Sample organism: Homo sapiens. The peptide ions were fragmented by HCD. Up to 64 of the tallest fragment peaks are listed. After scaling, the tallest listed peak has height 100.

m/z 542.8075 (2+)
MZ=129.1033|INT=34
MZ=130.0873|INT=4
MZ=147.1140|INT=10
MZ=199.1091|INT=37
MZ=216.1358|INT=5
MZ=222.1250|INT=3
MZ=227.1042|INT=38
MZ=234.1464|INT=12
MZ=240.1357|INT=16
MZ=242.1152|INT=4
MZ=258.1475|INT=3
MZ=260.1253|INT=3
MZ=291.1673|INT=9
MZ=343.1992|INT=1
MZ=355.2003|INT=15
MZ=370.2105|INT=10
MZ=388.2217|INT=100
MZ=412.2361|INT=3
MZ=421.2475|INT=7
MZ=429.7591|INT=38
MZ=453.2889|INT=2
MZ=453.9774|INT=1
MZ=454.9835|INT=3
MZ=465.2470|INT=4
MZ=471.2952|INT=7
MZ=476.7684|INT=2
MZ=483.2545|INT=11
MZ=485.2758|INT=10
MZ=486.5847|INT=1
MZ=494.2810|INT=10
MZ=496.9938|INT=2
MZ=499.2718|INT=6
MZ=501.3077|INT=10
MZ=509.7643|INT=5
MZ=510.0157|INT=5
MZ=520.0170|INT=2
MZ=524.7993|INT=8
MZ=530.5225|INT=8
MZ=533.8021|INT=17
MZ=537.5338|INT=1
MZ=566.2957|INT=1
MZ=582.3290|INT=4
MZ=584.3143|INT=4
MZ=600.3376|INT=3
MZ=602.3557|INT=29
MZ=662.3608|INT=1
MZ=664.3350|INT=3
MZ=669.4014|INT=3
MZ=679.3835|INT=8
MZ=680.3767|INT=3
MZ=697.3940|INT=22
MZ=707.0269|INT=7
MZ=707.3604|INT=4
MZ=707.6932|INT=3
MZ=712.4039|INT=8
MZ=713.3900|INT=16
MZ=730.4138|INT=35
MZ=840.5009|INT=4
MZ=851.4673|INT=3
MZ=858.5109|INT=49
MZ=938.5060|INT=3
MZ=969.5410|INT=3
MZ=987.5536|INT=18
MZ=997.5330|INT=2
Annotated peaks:
  129.10 y1-H2O
  130.09 y1-NH3
  147.11 y1
  199.11 a2
  216.14 y2-H2O
  227.10 b2
  234.15 y2
  240.14 int(EK-H2O)
  242.12 int(PGS)
  258.15 int(EK)
  291.17 y3
  343.20 int(QTL)
  355.20 b3
  370.21 y4-H2O
  388.22 y4
  421.25 y8-NH3(2+)
  429.76 y8(2+)
  465.25 b4-H2O
  471.30 int(KQTL)
  483.25 b4
  485.28 y9-H2O(2+)
  494.28 y9(2+)
  501.31 y5
  533.80 precursor-H2O(2+)
  566.30 b5-H2O
  584.31 b5
  602.36 y6
  669.40 a6
  679.38 b6-H2O
  697.39 b6
  712.40 y7-H2O
  713.39 y7-NH3
  730.41 y7
  840.50 y8-H2O
  851.47 b8
  858.51 y8
  938.51 b9
  969.54 y9-H2O
  987.55 y9
Peptide: PEKQTLPGSK
Match confidence: 99%
PTMs: none | Chemical formula: C47H81N13O16 | Precursor mass error: +7.4 ppm | Matched intensity: 88% | Bond coverage: 9 of 9 | Source protein: Nicotinate phosphoribosyltransferase (NAPRT, Q6XQN6) | Species: Homo sapiens | Residues the ladder does not order: none